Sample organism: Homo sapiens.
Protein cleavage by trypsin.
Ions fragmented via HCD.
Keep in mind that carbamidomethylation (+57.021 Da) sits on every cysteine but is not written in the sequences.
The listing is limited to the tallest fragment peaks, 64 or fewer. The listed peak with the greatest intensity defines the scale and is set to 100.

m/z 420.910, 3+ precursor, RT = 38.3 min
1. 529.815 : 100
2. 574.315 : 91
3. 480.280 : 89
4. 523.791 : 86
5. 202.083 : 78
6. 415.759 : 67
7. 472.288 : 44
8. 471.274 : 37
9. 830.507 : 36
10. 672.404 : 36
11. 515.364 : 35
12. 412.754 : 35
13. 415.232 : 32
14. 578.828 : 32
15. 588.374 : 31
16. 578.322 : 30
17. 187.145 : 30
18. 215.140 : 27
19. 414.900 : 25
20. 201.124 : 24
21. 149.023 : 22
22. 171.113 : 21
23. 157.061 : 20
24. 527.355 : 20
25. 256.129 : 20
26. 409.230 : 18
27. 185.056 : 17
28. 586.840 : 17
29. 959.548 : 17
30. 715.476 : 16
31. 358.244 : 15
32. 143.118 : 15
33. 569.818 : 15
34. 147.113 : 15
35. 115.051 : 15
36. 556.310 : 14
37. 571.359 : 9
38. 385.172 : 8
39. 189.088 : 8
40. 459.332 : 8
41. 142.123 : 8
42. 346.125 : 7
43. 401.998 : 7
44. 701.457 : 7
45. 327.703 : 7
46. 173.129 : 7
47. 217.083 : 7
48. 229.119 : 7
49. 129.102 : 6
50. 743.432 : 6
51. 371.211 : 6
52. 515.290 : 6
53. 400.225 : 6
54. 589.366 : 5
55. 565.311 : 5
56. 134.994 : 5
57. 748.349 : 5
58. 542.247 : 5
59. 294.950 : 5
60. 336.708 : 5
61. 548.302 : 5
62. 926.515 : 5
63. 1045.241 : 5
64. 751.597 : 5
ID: LTSEEIEAKLK - 90%
Modifications: none; Theoretical neutral mass: 1259.6973 Da; Bond coverage: 8 of 10; Source protein: Cullin-5 (CUL5, Q93034); Residues: 425-435
Annotation:
y1-18 129.102
y1 147.113
a2 187.145
int TS 189.088
b2 215.140
int SE 217.083
int SEE 346.125
prec-18(3+) 414.900
prec-17(3+) 415.232
y7(2+) 415.759
y4 459.332
y8-18(2+) 471.274
y8(2+) 480.280
y9(2+) 523.791
b5-18 542.247
y10-18(2+) 565.311
y10(2+) 574.315
y5 588.374
y6 701.457
y7 830.507
y8 959.548